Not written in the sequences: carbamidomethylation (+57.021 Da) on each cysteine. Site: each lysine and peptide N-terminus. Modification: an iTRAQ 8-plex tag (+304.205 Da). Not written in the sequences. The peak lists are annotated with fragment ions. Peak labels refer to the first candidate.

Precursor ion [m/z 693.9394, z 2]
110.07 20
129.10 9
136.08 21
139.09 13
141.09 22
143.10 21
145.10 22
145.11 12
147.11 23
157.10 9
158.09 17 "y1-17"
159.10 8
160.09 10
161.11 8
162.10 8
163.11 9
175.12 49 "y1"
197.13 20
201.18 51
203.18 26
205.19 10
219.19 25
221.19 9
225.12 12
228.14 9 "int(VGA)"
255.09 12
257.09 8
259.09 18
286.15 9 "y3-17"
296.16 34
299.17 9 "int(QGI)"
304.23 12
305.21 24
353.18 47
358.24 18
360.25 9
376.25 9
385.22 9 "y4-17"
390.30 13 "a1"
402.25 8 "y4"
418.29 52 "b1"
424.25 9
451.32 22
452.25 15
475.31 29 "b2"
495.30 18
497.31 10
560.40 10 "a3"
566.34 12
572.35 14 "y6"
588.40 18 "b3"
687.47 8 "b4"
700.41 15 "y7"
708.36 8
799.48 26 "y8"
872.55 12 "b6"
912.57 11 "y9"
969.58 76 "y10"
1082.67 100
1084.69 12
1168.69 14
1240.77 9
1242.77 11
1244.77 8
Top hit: LGIVQGIVGAR, probability 99%
Molecular formula: C55[13C]7H111N18[15N]O16 | Precursor mass error: -1.4 ppm | Backbone bonds with an ion: 8 of 10 | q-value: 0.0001 | Source protein: Laminin subunit beta-2 (LAMB2, P55268) | Protein's organism: Homo sapiens | Precursor neutral mass: 1385.864 Da

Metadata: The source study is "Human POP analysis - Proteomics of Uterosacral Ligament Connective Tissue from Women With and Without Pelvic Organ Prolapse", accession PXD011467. Sample from Homo sapiens. Conditions of this sample: material: uterosacral ligament connective tissue. Enzyme: trypsin. Data acquired on Q Exactive.